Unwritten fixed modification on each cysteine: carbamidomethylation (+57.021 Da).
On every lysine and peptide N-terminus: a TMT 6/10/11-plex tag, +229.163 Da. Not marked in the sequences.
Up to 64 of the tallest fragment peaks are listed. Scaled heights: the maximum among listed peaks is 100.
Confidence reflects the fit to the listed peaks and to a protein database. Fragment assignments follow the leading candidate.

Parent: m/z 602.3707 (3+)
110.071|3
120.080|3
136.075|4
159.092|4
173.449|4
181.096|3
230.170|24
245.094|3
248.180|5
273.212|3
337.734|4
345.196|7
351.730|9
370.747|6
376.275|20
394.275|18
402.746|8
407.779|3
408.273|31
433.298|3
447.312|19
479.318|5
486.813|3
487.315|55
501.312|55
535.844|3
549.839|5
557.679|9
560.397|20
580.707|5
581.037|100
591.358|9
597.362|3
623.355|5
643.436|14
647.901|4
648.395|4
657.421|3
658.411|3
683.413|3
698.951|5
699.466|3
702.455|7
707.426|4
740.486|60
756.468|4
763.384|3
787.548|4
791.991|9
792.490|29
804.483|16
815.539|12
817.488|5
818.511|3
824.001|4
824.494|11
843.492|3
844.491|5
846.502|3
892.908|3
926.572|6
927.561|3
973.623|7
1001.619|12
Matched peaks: 376.275 (y1+ +K) | 447.312 (y2+ +A) | 560.397 (y3+ +L) | 707.426 (y4+ +M[Oxidation]) | 804.483 (y5+ +P) | 402.746 (y5++) | 345.196 (b1+ +D) | 702.455 (b2+ +K) | 351.730 (b2++) | 815.539 (b3+ +L) | 408.273 (b3++) | 1001.619 (b4+ +W) | 501.312 (b4++) | 549.839 (b5++ +P) | 623.355 (b6++ +M[Oxidation]) | 643.436 (y4-CH4SO+) | 740.486 (y5-CH4SO+) | 370.747 (y5-CH4SO++) | 787.548 (a3+) | 973.623 (a4+) | 581.037 (parent-CH4SO+++) | 159.092 (Imm-W) | 230.170 (cleaved tag)
Proposed peptides:
* DKLWPM[Oxidation]LAK: confident, 99%
PTMs: oxidation on M6
Elemental formula: C76[13C]12H144N15[15N]3O19S
Mass error: +0.7 ppm
Protein: Elongation factor 2 (LOS1, Q9ASR1)
Species: Arabidopsis thaliana
Precursor neutral mass: 1804.090 Da
Stretches of unproven order: none

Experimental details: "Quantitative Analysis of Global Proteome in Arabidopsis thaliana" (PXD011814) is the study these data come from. Derived from Arabidopsis thaliana. Sample conditions: material: seedling. The protease here was trypsin. Peptides were fragmented with HCD and the spectra were recorded on Q Exactive.